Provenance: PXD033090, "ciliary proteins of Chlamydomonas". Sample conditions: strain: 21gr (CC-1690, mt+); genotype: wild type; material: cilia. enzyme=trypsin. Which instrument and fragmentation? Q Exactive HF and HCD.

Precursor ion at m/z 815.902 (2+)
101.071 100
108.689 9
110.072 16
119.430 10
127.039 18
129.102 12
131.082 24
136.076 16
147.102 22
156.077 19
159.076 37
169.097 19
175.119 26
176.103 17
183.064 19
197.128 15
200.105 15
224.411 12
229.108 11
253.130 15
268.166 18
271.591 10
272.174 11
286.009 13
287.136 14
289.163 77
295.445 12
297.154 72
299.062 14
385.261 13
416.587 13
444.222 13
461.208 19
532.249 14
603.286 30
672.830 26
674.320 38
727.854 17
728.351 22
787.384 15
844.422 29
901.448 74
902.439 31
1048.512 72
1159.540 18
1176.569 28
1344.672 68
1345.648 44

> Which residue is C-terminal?
Arginine, i.e. R.

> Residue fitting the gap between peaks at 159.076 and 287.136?
Between the peaks lies a gap of 128.060, matching glutamine (Q), for which the residue mass is 128.059.

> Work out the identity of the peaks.
y1 175.119
y3 289.163
y5 461.208
y6 532.249
y7 603.286
y8 674.320
y10 844.422
y11 901.448
y12 1048.512
y13 1176.569
y15 1344.672
y15^2 672.830
b2 159.076
b3 287.136
b8 787.384
y13-NH3 1159.540
y16-H2O^2 727.854
y16-NH3^2 728.351
a2 131.082
internal PA 169.097
internal AQ 200.105
internal AQP 297.154
internal PAQF 444.222
immonium Q 101.071

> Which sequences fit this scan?
* SAQPAQFGGLAAAGDGGR	99%

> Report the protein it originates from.
Uncharacterized protein (CHLRE_15g641451v5, A0A2K3CWV5), residues 796 to 813.